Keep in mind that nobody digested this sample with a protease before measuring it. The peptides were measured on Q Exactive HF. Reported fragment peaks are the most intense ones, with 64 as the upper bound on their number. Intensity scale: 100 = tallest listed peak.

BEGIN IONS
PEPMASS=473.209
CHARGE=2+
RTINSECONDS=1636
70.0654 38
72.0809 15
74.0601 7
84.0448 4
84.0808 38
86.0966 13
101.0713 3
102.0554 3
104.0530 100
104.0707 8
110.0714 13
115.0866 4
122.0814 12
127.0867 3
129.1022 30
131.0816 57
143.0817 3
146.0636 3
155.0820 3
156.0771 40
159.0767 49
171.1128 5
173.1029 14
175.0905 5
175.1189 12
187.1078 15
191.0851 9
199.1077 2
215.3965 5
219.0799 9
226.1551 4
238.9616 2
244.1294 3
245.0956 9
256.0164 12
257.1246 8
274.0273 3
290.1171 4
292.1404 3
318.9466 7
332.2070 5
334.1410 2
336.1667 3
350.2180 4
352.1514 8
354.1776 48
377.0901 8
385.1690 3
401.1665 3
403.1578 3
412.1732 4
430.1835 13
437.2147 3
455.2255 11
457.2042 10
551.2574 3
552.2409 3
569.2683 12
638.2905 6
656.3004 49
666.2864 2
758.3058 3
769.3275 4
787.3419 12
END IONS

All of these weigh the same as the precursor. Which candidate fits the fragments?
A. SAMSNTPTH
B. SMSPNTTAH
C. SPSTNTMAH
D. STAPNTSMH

(A)
In terms of matched b and y ions, the counts are 9 for A, 3 for B, 1 for C and 1 for D.

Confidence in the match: almost certain
Marked peaks: 70.07: immonium P | 74.06: immonium T | 104.05: immonium M | 110.07: immonium H | 131.08: a2 | 156.08: y1 | 159.08: b2 | 171.11: internal TP-CO | 191.09: internal MS-CO | 199.11: internal TP | 219.08: internal MS | 257.12: y2 | 290.12: b3 | 336.17: y3-H2O | 354.18: y3 | 385.17: y7-H2O^2 | 437.21: y4-H2O | 455.23: y4 | 551.26: y5-H2O | 552.24: y5-NH3 | 569.27: y5 | 638.29: y6-H2O | 656.30: y6 | 769.33: y7-H2O | 787.34: y7